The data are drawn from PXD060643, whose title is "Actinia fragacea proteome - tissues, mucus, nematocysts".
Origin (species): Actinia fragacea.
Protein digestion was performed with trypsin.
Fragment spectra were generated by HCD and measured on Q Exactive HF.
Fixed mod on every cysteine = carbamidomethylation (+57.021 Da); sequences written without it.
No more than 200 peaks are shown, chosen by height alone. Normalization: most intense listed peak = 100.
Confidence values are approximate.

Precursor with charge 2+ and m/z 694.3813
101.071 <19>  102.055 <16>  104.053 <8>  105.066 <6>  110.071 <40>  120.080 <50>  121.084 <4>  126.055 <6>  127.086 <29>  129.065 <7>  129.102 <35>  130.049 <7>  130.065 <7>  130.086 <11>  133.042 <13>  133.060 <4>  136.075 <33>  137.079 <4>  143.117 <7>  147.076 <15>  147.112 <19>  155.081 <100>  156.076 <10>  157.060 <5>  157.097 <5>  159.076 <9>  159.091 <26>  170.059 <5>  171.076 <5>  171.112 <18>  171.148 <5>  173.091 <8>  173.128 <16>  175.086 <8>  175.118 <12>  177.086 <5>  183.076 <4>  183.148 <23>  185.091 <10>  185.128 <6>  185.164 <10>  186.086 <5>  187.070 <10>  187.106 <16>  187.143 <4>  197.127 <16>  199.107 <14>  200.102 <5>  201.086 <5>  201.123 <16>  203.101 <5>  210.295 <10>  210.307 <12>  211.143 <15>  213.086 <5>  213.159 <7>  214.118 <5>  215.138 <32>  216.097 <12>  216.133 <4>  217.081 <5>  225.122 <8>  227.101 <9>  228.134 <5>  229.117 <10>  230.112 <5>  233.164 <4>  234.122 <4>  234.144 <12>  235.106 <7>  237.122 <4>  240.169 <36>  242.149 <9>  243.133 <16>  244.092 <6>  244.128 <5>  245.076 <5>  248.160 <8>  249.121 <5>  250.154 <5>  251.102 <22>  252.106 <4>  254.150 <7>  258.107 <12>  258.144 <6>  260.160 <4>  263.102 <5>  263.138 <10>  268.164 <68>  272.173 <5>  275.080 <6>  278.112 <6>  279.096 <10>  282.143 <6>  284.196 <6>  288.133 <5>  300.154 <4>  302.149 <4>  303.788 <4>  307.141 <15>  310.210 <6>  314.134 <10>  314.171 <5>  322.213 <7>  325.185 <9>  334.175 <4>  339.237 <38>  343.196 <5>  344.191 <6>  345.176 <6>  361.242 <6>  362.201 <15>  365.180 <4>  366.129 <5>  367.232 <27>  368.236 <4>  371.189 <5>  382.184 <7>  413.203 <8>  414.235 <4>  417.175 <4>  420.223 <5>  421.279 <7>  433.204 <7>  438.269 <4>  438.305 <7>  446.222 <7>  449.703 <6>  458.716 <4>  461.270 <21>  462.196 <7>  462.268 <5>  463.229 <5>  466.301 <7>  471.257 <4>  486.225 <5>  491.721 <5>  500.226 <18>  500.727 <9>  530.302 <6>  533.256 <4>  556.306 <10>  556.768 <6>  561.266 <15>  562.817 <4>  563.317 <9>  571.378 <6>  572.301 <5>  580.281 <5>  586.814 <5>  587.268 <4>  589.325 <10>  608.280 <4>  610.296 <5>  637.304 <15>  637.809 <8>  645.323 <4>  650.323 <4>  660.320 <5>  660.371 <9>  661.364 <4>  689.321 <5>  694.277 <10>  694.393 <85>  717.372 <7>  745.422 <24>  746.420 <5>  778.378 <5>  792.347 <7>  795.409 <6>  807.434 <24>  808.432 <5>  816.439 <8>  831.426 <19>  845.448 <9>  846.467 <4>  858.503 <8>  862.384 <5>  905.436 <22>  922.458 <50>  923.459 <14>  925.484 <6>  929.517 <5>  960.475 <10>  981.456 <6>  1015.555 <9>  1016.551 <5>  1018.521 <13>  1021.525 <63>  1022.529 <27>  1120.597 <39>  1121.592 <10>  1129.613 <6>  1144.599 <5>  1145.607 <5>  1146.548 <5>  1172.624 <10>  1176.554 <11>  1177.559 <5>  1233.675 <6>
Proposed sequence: GPIVVDFAQVQSK
Match probability: 99%
Mods: none; Formula: C63H102N16O19; Theoretical neutral mass: 1386.7507 Da; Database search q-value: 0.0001; From protein: Dynein heavy chain, cytoplasmic (LOC116299720, A0A6P8I8B9); Residues: 1105-1117; Neutral mass: 1386.748 Da; Stretches of unproven order: G1-P2
Matched peaks: y1 = 147.112; y2 = 234.144; y3 = 362.201; y4 = 461.270; y5 = 589.325; y6 = 660.371; y7 = 807.434; y8 = 922.458; y9 = 1021.525; y10 = 1120.597; y11 = 1233.675; b2 = 155.081; b3 = 268.164; b4 = 367.232; b5 = 466.301; y1-H2O = 129.102; y1-NH3 = 130.086; y2-H2O = 216.133; y3-H2O = 344.191; y3-NH3 = 345.176; y5-NH3 = 572.301; y8-NH3 = 905.436; b3-H2O = 250.154; b6-H2O = 563.317; a2 = 127.086; a3 = 240.169; a4 = 339.237; a5 = 438.305; internal-PIV = 310.210; internal-VVD = 314.171; internal-VDFA = 433.204; internal-DFAQ = 462.196; Q immonium = 101.071; F immonium = 120.080; F immonium iso1 = 121.084; b4 iso1 = 368.236; y7 iso1 = 808.432; y8 iso1 = 923.459; y9 iso1 = 1022.529; y10 iso1 = 1121.592